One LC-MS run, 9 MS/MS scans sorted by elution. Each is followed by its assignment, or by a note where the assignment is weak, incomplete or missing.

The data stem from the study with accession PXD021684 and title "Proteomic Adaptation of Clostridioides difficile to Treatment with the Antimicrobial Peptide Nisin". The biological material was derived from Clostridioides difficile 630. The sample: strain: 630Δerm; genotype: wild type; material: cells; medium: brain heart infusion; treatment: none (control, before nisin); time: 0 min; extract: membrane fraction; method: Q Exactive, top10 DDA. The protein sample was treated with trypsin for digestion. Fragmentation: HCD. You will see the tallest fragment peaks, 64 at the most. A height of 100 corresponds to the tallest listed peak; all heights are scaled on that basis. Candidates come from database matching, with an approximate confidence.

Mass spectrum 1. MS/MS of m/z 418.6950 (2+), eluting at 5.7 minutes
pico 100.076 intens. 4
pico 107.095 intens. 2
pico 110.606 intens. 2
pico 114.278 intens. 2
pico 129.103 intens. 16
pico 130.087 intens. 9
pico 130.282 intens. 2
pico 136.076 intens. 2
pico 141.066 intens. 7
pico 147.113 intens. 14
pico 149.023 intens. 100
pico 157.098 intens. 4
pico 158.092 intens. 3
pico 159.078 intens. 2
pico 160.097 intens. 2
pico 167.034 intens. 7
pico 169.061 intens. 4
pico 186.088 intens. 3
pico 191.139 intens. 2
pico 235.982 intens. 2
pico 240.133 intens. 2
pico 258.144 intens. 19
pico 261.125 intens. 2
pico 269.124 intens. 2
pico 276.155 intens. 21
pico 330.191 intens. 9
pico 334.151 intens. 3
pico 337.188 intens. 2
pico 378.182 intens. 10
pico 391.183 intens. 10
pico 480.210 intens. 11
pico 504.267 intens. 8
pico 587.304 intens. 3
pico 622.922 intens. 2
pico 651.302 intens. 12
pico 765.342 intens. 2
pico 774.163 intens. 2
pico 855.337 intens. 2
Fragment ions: y1-H2O (129.10) | y1-NH3 (130.09) | y1 (147.11) | a2 (158.09) | b2-NH3 (169.06) | b2 (186.09) | y2-H2O (258.14) | b3-CH4SO (269.12) | y2 (276.16) | y3 (391.18) | y4 (504.27) | y5-CH4SO (587.30) | y5 (651.30) | y6 (765.34)
Putative peptide: ANM(+15.99)LDEK
Assignment confidence: strong
Alternatives: NAM(+15.99)LDEK (very weak)
Intensity explained: 41%; Taxon: Clostridioides difficile

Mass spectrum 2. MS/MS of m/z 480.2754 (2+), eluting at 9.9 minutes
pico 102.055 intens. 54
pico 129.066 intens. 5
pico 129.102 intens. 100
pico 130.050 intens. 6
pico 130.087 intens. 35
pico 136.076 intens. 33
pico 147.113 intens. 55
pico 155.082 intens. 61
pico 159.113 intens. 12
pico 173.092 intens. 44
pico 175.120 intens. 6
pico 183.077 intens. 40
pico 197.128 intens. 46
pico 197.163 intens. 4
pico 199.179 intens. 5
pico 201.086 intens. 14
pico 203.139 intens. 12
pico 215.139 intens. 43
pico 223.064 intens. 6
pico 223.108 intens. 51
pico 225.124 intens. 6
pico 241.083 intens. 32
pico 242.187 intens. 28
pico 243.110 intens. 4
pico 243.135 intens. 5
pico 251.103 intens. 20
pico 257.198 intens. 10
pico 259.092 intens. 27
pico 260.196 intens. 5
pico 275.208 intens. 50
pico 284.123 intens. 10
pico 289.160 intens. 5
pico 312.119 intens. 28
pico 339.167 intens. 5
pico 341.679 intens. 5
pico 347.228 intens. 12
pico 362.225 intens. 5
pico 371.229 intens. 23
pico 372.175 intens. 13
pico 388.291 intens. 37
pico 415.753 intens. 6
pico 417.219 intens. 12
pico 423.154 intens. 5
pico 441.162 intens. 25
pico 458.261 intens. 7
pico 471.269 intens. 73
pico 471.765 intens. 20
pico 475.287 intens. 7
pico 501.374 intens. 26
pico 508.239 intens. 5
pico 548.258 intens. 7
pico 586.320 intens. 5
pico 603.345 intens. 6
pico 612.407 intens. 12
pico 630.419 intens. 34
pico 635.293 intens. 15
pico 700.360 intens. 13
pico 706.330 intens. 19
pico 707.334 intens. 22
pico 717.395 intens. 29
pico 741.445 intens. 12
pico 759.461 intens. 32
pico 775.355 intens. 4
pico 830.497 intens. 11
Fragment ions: a1 (102.06) | y1-H2O (129.10) | y1-NH3 (130.09) | y1 (147.11) | a2 (173.09) | b2-H2O (183.08) | b2 (201.09) | internal EI-CO (215.14) | internal EI-H2O (225.12) | internal EE-H2O (241.08) | internal LK (242.19) | internal EI (243.14) | y2-H2O (257.20) | internal EE (259.09) | y2 (275.21) | b3-H2O (312.12) | y6-H2O^2+ (371.23) | internal EEI (372.18) | y3 (388.29) | y7^2+ (415.75) | b4-H2O (441.16) | precursor-H2O^2+ (471.27) | precursor-NH3^2+ (471.77) | y4 (501.37) | y5-H2O (612.41) | y5 (630.42) | y6-H2O (741.45) | y6 (759.46) | y7 (830.50)
Putative peptide: EAEEILKK
Assignment confidence: very strong
Intensity explained: 65%; Taxon: Clostridioides difficile
Likely co-fragmented peptide: SYASMGAGGR (2+, m/z 478.72): y1 (175.12) | b2 (251.10) | y3 (289.16) | y5 (417.22) | y6 (548.26) | y7 (635.29) | y8 (706.33)

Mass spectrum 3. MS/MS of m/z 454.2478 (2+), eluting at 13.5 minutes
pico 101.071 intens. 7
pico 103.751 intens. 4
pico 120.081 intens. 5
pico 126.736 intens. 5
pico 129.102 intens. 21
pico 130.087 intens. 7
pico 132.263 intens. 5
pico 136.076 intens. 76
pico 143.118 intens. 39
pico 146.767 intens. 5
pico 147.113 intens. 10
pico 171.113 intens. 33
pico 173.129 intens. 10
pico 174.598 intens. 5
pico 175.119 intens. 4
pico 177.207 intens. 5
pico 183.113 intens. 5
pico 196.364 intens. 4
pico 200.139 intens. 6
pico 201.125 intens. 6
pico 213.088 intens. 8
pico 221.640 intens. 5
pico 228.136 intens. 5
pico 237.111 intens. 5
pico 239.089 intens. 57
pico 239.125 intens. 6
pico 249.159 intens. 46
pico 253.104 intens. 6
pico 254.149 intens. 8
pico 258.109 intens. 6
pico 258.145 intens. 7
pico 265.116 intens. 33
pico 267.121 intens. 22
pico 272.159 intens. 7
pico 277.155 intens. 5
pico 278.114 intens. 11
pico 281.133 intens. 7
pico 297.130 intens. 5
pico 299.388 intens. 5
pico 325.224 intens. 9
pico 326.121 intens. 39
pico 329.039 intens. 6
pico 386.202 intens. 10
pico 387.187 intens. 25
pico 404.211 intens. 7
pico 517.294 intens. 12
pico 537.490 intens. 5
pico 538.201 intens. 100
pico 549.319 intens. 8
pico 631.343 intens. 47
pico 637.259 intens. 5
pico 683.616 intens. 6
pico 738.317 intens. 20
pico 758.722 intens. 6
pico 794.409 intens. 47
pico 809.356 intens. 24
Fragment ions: immonium Q (101.07) | y1-H2O (129.10) | y1-NH3 (130.09) | immonium Y (136.08) | y1 (147.11) | a2 (249.16) | y2-H2O (258.15) | b2 (277.16) | y3-H2O (386.20) | y3-NH3 (387.19) | y3 (404.21) | y4 (517.29) | y5 (631.34) | y6 (794.41)
Putative peptide: IYNIQEK
Assignment confidence: strong
Intensity explained: 36%; Taxon: Clostridioides difficile

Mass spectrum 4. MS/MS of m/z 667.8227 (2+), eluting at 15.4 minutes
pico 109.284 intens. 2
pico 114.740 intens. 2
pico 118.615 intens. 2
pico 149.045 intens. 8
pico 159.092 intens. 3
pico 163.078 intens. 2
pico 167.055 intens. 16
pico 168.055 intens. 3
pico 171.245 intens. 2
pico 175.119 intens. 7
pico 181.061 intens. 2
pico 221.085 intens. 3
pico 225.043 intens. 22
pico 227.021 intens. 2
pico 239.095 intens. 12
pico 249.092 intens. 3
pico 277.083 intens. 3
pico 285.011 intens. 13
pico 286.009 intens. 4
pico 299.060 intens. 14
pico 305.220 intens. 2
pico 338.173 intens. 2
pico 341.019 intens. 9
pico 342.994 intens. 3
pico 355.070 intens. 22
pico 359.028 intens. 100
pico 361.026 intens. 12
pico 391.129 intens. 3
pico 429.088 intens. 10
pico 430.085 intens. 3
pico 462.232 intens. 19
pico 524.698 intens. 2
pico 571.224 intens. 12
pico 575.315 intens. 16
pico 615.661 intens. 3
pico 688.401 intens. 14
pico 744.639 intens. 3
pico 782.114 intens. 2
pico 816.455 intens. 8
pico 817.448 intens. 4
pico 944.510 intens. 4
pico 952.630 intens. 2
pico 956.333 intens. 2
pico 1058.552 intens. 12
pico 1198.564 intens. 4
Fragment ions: y1 (175.12) | a2 (249.09) | b2 (277.08) | b3 (391.13) | y4 (462.23) | y5 (575.32) | y6 (688.40) | y7 (816.46) | y8 (944.51) | y9 (1058.55)
Putative peptide: M(+15.99)ENQQLLGTER
Assignment confidence: very strong
Intensity explained: 23%; Taxon: Clostridioides difficile

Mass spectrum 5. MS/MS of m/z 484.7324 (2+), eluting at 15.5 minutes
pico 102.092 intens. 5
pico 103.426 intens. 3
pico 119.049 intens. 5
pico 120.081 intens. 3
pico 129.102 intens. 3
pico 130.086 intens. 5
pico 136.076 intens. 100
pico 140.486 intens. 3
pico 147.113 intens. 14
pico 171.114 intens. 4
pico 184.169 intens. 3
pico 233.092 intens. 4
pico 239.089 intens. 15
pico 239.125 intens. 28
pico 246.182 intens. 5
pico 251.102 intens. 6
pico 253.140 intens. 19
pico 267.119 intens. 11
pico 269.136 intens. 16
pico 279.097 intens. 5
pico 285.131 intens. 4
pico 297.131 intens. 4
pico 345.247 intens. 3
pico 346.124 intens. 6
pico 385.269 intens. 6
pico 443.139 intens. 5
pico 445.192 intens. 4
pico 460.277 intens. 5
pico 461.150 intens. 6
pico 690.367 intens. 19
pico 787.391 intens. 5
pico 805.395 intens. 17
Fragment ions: y1-H2O (129.10) | y1-NH3 (130.09) | immonium Y (136.08) | y1 (147.11) | y2 (246.18) | a2 (251.10) | b2 (279.10) | y3 (345.25) | internal DTE (346.12) | internal TEDV (445.19) | y4 (460.28) | internal DTED (461.15) | y6 (690.37) | y7-H2O (787.39) | y7 (805.40)
Putative peptide: YDTEDVVK
Assignment confidence: very strong
Intensity explained: 60%; Taxon: Clostridioides difficile

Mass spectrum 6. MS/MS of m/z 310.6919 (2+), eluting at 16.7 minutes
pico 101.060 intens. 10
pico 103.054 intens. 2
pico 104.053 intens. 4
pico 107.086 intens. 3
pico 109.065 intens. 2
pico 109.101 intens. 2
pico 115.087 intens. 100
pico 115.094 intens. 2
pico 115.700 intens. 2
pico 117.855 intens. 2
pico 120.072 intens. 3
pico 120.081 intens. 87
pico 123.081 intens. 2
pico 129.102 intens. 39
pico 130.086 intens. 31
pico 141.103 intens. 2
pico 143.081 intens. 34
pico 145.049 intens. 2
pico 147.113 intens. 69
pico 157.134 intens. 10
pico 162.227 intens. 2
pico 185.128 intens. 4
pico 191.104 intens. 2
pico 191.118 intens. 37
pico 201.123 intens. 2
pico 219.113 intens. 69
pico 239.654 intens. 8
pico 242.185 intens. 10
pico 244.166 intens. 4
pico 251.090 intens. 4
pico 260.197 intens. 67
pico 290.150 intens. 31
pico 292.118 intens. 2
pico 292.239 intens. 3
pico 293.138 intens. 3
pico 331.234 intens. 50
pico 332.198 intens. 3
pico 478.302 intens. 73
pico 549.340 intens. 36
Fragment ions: nothing assigned
Putative peptide: unidentified

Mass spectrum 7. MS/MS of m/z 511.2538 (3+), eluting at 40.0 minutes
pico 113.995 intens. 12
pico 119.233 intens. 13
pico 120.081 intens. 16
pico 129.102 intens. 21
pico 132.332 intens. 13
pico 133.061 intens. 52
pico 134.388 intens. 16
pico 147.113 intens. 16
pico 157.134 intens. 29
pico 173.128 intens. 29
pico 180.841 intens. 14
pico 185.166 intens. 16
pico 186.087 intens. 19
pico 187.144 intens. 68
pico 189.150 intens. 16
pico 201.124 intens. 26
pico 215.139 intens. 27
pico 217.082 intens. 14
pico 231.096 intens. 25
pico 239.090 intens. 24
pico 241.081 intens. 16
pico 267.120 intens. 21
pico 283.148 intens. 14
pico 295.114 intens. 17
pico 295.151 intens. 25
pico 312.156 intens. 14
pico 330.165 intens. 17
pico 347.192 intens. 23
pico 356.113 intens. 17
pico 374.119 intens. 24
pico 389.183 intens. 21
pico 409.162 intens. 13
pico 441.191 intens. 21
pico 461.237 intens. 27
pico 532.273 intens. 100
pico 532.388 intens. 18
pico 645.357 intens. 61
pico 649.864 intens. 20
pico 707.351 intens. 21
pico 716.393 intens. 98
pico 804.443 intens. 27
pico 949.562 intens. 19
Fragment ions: nothing assigned
Putative peptide: unknown

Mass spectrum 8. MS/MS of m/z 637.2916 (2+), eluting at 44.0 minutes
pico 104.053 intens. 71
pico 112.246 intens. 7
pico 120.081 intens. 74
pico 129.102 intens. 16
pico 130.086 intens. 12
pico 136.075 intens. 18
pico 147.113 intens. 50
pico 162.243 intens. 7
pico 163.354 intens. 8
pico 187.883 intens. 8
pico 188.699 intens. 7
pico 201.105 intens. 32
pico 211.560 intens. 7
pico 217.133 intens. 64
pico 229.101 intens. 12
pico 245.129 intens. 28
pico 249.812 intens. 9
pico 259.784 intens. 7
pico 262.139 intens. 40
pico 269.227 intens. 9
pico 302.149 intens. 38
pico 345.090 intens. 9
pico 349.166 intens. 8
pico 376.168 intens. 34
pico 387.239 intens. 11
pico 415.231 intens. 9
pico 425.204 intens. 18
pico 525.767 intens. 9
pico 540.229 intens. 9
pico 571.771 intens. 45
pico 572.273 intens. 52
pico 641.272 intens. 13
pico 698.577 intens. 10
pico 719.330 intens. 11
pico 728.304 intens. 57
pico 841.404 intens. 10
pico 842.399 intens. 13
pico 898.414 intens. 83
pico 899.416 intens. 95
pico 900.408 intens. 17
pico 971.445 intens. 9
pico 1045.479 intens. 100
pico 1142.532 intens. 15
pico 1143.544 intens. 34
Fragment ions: immonium M (104.05) | immonium F (120.08) | y1-H2O (129.10) | y1-NH3 (130.09) | immonium Y (136.08) | y1 (147.11) | a2 (201.11) | internal PF-CO (217.13) | b2 (229.10) | internal PF (245.13) | y2 (262.14) | internal PFG (302.15) | b3 (376.17) | internal PFGI (415.23) | y3 (425.20) | y4 (540.23) | y10^2+ (571.77) | y10^2+ isotope (572.27) | y5 (641.27) | y6 (728.30) | y8 (898.41) | y8 isotope (899.42) | y9 (1045.48) | y10 (1142.53)
Putative peptide: MPFGISTDYDK
Assignment confidence: very strong
Intensity explained: 82%; Taxon: Clostridioides difficile

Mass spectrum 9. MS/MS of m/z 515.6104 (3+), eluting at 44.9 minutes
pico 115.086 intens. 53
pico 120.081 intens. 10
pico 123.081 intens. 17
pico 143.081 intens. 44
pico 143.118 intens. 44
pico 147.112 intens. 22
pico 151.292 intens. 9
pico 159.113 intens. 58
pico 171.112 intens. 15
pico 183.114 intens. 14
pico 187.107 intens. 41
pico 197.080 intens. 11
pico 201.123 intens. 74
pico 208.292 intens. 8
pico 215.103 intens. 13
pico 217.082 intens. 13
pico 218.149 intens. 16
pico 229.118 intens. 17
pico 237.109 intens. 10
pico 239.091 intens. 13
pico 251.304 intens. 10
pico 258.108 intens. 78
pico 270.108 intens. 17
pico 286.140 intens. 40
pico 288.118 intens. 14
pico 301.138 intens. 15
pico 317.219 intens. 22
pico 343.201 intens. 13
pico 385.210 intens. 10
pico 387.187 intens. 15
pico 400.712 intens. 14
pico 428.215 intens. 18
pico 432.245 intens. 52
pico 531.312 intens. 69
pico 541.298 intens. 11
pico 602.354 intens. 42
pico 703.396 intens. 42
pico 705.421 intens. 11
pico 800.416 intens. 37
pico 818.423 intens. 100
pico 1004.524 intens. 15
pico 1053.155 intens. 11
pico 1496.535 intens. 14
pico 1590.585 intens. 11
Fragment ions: a2 (115.09) | b2 (143.08) | internal IG-CO (143.12) | y1 (147.11) | y3^2+ (159.11) | internal IG (171.11) | internal SV (187.11) | y2-NH3 (201.12) | internal VD (215.10) | internal DT (217.08) | y2 (218.15) | internal DI (229.12) | b3 (258.11) | internal DTA-H2O (270.11) | internal DIG (286.14) | internal DTA (288.12) | y3 (317.22) | y7-H2O^2+ (343.20) | internal AVDV (385.21) | internal VDTA (387.19) | y8-H2O^2+ (400.71) | b5 (428.22) | y4 (432.25) | y5 (531.31) | b6 (541.30) | y6 (602.35) | y7 (703.40) | y8-H2O (800.42) | y8 (818.42) | y10 (1004.52)
Putative peptide: AADIGISVDTAVDVAK
Assignment confidence: very strong
Intensity explained: 86%; Taxon: Clostridioides difficile